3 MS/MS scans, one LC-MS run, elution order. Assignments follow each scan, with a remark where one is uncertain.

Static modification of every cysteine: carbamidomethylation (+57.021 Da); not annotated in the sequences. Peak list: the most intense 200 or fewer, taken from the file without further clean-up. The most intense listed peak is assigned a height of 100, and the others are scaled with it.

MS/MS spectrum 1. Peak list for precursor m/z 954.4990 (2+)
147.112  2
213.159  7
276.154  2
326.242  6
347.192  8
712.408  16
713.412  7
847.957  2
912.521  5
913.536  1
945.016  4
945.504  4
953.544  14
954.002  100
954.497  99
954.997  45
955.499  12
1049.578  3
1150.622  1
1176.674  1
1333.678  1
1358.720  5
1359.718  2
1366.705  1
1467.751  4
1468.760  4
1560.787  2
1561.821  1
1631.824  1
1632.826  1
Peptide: FGGTSVGSIERIEQVAEK picked at isotope +1
ID confidence: 0.90
Other possibilities: none
PTMs: none | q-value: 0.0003
Explained peaks:
147.112	y1+
276.154	y2+
347.192	y3+
1333.678	b13+
1358.720	y12+
1359.718	y12+ iso1
1560.787	b15+
1631.824	b16+
1632.826	b16+ iso1

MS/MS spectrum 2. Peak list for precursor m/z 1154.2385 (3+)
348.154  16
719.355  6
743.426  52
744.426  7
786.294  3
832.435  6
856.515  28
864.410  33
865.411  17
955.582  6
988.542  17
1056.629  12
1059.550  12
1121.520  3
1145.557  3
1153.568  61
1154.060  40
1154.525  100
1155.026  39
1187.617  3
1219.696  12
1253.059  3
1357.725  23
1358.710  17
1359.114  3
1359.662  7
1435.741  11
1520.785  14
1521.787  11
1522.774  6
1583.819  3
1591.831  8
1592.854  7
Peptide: FSYKGQQLFHYMGTSTFSEYTVLPEISVAK picked at isotope +2
ID confidence: 0.20
Other possibilities: FSYKGQQIFHYMGTSTFSEYTVLPEISVAK picked at isotope +2 0.20; FSYKGQELFHYMGTSTFSEYTVLPEISVAK picked at isotope +1 0.15
Explained peaks for the leading candidate:
743.426	y7+
744.426	y7+ iso1
856.515	y8+
955.582	y9+
1056.629	y10+
1153.568	precursor+++
1219.696	y11+

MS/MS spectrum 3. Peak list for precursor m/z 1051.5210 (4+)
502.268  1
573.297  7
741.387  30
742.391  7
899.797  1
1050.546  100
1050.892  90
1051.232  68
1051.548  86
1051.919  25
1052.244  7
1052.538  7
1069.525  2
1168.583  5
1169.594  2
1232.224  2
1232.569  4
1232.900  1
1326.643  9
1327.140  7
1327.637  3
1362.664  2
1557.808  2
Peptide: VVYASALNGIAGLDHTAMAEDMTPLYQSIVDNVPAPSVDR picked at isotope +2
ID confidence: 0.50
Other possibilities: VVYASALN(deam)GIAGLDHTAMAEDMTPLYQSIVDNVPAPSVDR picked at isotope +1 0.10
The extra dalton could be deamidation or an isotope peak.
Explained peaks for the leading candidate:
502.268	b5-H2O+
573.297	y5+
741.387	y7+
742.391	y7+ iso1
1069.525	y10+
1168.583	y11+
1169.594	y11+ iso1

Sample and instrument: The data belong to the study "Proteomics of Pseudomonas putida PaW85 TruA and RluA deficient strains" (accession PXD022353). The sample was prepared from Pseudomonas putida KT2440. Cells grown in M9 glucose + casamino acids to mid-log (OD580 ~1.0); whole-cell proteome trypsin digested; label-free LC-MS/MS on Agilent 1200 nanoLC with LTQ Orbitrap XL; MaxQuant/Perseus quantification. The sample: strain: PaW85 (KT2440 isogenic); material: whole cells; genotype: rluA deletion; medium: M9 glucose + casamino acids; time: mid-log phase. Cleaved with trypsin. Recorded on LTQ Orbitrap XL.